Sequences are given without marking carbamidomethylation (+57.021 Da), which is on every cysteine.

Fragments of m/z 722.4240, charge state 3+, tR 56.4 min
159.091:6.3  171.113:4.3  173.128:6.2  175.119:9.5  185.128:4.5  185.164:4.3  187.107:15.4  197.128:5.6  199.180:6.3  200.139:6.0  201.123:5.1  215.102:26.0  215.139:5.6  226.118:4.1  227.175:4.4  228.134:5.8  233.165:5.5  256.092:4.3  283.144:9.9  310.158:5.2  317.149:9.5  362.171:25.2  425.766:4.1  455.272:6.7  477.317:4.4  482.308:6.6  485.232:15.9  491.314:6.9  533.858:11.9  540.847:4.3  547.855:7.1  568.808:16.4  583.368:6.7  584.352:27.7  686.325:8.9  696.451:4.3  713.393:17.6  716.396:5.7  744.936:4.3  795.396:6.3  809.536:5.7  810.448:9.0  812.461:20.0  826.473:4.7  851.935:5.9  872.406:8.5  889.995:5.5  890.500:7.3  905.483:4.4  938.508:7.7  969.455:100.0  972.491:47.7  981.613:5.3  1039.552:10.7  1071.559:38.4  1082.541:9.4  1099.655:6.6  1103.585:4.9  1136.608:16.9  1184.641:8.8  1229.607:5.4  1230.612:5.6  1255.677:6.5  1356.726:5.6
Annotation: 175.119 is y1, 584.352 is y5, 713.393 is y6, 812.461 is y7, 972.491 is y8, 1071.559 is y9, 1184.641 is y10, 1255.677 is y11, 1356.726 is y12, 455.272 is b4, 583.368 is b5, 696.451 is b6, 809.536 is b7, 981.613 is b9, 491.314 is b9 2+, 547.855 is b10 2+, 482.308 is b9-H2O 2+
First choice: RNALKLLTAIVCVEPQLAR
Confidence: 99%
Modifications: only the fixed ones
Chemical formula: C95H169N29O26S
Precursor error: -0.6 ppm
Matched intensity: 33%
Protein match: Nucleolar pre-ribosomal-associated protein 1 (Dmel\CG12499, Q9VD07)
Location: 229-247
Protein's organism: Drosophila melanogaster
Residues whose order the peaks leave open: R1-L4, P15-A18

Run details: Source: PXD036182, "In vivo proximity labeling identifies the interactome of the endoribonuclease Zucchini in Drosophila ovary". Organism of origin: Drosophila melanogaster. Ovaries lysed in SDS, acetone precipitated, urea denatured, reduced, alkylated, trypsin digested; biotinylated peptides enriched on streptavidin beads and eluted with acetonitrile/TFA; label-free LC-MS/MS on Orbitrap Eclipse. Conditions of this sample: material: ovary; genotype: transgenic Zucchini-TurboID; treatment: bait: Zucchini-TurboID; extract: streptavidin-enriched biotinylated peptides. Protease used: trypsin. Instrument used: Orbitrap Eclipse. Fragmentation used: HCD.